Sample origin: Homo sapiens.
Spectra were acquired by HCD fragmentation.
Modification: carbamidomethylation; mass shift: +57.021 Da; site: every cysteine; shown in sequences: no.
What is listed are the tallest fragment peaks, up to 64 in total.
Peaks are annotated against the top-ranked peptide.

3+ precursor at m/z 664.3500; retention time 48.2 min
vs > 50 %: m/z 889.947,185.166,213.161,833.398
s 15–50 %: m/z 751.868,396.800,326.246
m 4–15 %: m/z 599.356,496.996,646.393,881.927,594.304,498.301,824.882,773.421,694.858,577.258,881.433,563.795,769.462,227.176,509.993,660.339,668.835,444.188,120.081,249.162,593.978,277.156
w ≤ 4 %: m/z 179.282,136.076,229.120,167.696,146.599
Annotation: [(498.301, "y(4)"), (599.356, "y(5) +T"), (769.462, "y(7) +AV"), (694.858, "y(13)²⁺"), (751.868, "y(14)²⁺ +N"), (833.398, "y(15)²⁺ +Y"), (889.947, "y(16)²⁺ +L"), (213.161, "b(2) +IV"), (326.246, "b(3) +L"), (824.882, "y(15)-NH3²⁺"), (881.433, "y(16)-NH3²⁺"), (185.166, "a(2)"), (249.162, "int LY-CO"), (277.156, "int LY"), (120.081, "imm(F)"), (136.076, "imm(Y)"), (881.927, "y(16)-NH3²⁺ 13C")]
Rank 1: IVLYNNADGDFAVTHLTK (0.90)
Modifications: none
Share of listed intensity explained: 81%
Cleavages seen: 7 of 17
Protein: Neuronal acetylcholine receptor subunit alpha-4 (CHRNA4, P43681)
Residues whose order the peaks leave open: I1-V2, N6-F11, A12-V13, H15-K18